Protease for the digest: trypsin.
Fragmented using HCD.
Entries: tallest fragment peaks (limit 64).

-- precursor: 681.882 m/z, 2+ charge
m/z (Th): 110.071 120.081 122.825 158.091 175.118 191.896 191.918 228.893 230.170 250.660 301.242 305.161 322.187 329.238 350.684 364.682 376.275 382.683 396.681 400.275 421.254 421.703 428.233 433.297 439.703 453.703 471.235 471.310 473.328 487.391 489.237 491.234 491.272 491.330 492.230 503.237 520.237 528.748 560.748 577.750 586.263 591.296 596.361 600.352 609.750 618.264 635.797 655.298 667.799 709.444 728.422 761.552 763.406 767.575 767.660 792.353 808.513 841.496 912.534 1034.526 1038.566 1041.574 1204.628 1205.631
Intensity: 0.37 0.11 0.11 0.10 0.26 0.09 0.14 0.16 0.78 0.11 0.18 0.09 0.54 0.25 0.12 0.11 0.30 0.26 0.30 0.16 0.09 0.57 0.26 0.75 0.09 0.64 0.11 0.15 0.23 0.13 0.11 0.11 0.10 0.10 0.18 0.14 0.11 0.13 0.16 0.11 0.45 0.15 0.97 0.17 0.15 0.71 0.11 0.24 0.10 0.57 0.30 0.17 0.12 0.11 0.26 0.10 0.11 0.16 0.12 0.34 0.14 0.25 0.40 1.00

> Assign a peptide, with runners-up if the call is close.
[TMT6plex]-VAAEQIAEFR
Reliability: confident

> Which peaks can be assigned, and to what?
cleaved tag at 230.170, y2 at 322.187, y9 at 1034.526, y1 at 175.118, b1 at 329.238, b8 at 1041.574, a1 at 301.242, b4 at 600.352, b6 at 841.496, b2 at 400.275, b3 at 471.310, y6 at 763.406, b7 at 912.534, imm. F at 120.081, y1-NH3 at 158.091, y2-NH3 at 305.161
Probably co-isolated: [TMT6plex]-M[Oxidation]DYHNVDDVLYGK[TMT6plex], 3+, precursor 681.68. Ions: y1 at 376.275, y2 at 433.297, b2 at 492.230, y3 at 596.361, b3 at 655.298, y4 at 709.444, b4 at 792.353, y5 at 808.513, y7 at 1038.566